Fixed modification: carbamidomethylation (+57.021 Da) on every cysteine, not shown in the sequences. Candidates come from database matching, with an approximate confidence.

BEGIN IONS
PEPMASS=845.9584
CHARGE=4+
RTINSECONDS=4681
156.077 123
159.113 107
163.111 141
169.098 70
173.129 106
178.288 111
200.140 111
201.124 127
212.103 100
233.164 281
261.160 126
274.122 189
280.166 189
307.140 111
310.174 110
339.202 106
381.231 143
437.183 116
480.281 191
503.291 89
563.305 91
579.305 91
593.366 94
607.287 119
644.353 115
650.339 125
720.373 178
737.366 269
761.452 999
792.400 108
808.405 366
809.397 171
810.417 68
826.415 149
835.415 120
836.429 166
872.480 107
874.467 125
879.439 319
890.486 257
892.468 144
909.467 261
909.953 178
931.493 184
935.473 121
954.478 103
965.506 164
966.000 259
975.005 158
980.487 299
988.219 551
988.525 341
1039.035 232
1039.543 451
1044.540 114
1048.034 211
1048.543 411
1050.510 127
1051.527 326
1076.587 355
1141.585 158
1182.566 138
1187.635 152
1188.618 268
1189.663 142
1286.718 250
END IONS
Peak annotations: {"233.164": "a2+", "261.160": "b2+", "310.174": "y2+", "339.202": "internal-PALG", "381.231": "y7++", "480.281": "y4+", "593.366": "y5+", "761.452": "y7+", "810.417": "b14++", "872.480": "y8-H2O+", "874.467": "b15++", "890.486": "y8+", "965.506": "b17-H2O++", "966.000": "b17-NH3++", "1039.035": "b18-H2O++", "1039.543": "b18-NH3++", "1048.034": "b18++", "1048.543": "b18++ iso1", "1076.587": "y10+", "1187.635": "b21-H2O++", "1189.663": "y11+", "1286.718": "y12+"}
Best candidate: IFQW(kyn)QNIHLAGGLHQLSFPLSVEPALGIYK, 30%
Observed mass: 3379.804 Da

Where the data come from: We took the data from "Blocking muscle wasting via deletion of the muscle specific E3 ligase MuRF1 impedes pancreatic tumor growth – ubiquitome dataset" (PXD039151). Sample origin: Mus musculus. Tibialis anterior muscles pooled per group (3-6 mice), proteins extracted and trypsin digested, diGly (K-ε-GG) peptides enriched with the PTMScan Ubiquitin Remnant Motif kit, LC-MS/MS on Orbitrap Fusion Lumos. Recorded for this sample: material: tibialis anterior muscle (pooled); extract: diGly (K-ε-GG) ubiquitin remnant peptide enrichment. Digestion was done with trypsin. The instrument in this experiment was Orbitrap Fusion Lumos; ions were fragmented by HCD.